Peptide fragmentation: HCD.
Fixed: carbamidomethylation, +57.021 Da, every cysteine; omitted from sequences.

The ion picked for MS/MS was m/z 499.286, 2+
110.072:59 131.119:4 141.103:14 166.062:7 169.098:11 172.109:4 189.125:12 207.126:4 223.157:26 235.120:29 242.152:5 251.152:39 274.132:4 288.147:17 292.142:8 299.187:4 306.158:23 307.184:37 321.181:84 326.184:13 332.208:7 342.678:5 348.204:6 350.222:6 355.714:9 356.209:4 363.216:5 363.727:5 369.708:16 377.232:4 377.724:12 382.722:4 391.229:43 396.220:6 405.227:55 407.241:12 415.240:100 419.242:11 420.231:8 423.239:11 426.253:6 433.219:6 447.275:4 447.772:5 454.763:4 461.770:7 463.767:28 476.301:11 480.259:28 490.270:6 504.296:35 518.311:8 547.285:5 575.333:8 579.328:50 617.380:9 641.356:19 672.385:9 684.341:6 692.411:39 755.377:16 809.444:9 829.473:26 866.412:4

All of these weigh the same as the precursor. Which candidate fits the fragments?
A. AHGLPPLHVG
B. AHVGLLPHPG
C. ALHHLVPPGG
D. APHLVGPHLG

D, sequence APHLVGPHLG. Matches (b and y ions) = 2 for A, 2 for B, 2 for C and 18 for D.

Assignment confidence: almost certain
Assignments:
415.240 y8++
110.072 immonium H
405.227 b8++
579.328 y6
692.411 y7
251.152 int HL
504.296 int PHLVG
235.120 int PH
463.767 y9++
480.259 y5
829.473 y8
223.157 int HL-CO
306.158 b3
288.147 b3-H2O
141.103 a2
326.184 y3
407.241 int HLVG
189.125 y2
423.239 y4
419.242 b4
169.098 b2
672.385 b7
809.444 b8
575.333 b6
518.311 b5
292.142 int GPH
461.770 b9++
396.220 b8-H2O++
348.204 int PHL
350.222 int HLV
207.126 int PH-CO
447.275 int PHLV